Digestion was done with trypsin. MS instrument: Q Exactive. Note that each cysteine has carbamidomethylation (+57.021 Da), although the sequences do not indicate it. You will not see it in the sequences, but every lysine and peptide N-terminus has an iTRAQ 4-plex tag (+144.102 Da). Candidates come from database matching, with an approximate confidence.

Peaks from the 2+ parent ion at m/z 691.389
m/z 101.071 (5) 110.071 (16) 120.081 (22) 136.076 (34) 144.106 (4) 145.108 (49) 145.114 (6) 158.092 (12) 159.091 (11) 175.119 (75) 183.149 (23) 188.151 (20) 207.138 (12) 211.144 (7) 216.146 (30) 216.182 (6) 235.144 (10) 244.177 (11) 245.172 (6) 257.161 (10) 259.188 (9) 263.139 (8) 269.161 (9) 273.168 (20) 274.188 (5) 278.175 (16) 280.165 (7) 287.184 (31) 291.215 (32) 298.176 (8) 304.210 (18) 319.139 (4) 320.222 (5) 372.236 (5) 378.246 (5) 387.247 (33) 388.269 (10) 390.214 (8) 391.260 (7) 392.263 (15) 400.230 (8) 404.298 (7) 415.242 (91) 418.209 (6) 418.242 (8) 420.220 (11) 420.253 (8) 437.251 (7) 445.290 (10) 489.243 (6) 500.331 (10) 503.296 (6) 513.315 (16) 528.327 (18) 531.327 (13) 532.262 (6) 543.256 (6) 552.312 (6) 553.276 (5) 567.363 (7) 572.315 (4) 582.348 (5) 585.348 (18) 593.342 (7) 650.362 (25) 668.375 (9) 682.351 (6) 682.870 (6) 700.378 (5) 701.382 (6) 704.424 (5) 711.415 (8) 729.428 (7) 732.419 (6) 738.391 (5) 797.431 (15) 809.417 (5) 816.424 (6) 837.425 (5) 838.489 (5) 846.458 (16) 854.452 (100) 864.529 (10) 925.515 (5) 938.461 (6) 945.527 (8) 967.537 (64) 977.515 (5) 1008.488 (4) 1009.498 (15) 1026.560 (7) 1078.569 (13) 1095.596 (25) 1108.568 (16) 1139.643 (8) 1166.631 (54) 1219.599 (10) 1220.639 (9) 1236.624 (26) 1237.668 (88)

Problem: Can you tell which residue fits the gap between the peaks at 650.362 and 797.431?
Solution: The gap amounts to 147.069; the matching residue is phenylalanine (F) at residue mass 147.068.

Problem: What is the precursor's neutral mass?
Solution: 1380.763 Da, which is the difference m/z − 1.00728 multiplied by 2.

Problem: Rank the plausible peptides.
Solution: AAQLGFGGVYVR
Confidence: 99%

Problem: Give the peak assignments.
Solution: y(1) = 175.119, y(2) = 274.188, y(3) = 437.251, y(5) = 593.342, y(6) = 650.362, y(7) = 797.431, y(8) = 854.452, y(9) = 967.537, y(10) = 1095.596, y(11) = 1166.631, b(1) = 216.146, b(2) = 287.184, b(3) = 415.242, b(4) = 528.327, b(5) = 585.348, b(6) = 732.419, b(8) = 846.458, b(9) = 945.527, y(1)-NH3 = 158.092, y(2)-NH3 = 257.161, y(3)-NH3 = 420.220, y(8)-NH3 = 837.425, y(10)-NH3 = 1078.569, a(1) = 188.151, a(2) = 259.188, a(3) = 387.247, a(4) = 500.331, a(6) = 704.424, precursor-NH3²⁺ = 682.870, internal VY-CO = 235.144, internal VY = 263.139, internal GFGG = 319.139, Q immonium = 101.071, F immonium = 120.081, Y immonium = 136.076, whole tag = 145.108

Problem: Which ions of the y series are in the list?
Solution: y1, y2, y3, y5, y6, y7, y8, y9, y10 and y11.